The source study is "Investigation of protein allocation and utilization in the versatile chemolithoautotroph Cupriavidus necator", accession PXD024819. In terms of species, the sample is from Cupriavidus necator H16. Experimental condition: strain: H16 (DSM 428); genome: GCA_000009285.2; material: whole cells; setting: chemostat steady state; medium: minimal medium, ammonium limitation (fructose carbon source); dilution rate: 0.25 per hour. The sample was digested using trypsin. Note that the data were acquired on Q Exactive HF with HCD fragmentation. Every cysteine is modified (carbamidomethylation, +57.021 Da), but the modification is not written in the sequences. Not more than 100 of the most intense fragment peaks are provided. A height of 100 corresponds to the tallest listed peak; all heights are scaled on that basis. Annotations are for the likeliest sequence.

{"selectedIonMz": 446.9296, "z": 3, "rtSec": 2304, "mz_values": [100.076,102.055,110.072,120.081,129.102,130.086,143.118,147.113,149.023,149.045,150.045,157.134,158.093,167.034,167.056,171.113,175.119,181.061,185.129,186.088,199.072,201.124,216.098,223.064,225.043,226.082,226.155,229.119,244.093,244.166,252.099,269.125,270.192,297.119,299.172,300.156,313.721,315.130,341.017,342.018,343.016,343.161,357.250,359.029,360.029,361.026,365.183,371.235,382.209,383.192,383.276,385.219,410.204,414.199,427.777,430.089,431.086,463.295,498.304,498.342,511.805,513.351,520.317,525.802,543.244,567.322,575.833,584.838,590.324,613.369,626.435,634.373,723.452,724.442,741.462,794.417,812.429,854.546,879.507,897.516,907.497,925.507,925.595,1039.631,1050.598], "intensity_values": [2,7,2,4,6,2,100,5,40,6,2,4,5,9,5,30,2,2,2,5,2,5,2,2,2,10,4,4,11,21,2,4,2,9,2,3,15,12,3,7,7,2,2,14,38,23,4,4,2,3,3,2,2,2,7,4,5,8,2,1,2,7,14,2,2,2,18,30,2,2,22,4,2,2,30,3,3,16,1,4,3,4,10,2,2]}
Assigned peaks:
- y(1), 147.113
- y(2), 244.166
- y(3), 357.250
- y(4), 513.351
- y(5), 626.435
- y(5)++, 313.721
- y(6), 741.462
- y(6)++, 371.235
- y(7), 854.546
- y(7)++, 427.777
- y(8)++, 463.295
- y(9), 1039.631
- y(9)++, 520.317
- y(10)++, 584.838
- y(11)++, 634.373
- b(2), 171.113
- b(3), 300.156
- b(4), 414.199
- y(1)-H2O, 129.102
- y(1)-NH3, 130.086
- y(2)-H2O, 226.155
- y(6)-H2O, 723.452
- y(6)-NH3, 724.442
- y(9)-NH3++, 511.805
- y(10)-H2O++, 575.833
- a(2), 143.118
- internal AL-CO, 157.134
- internal NA-CO, 158.093
- internal AL, 185.129
- internal NA, 186.088
- internal VE-CO, 201.124
- internal EN-CO, 216.098
- internal EN-H2O, 226.082
- internal VE, 229.119
- internal EN, 244.093
- internal IR, 270.192
- internal ENA-H2O, 297.119
- internal NAL, 299.172
- internal ENA, 315.130
- internal VEN, 343.161
- internal IRI, 383.276
- internal DIR, 385.219
- internal LDIR, 498.304
- Imm-E, 102.055
Match: AVENALDIRIPK (secure)
Theoretical neutral mass: 1337.7667 Da
Mass error: +0.2 ppm
Cleavages seen: 11 of 11
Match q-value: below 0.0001
Protein match: Uptake hydrogenase large subunit (hoxG, P31891)
Protein positions: 89-100
Taxon: Cupriavidus necator
Neutral mass: 1337.767 Da
Order not shown by the fragments: none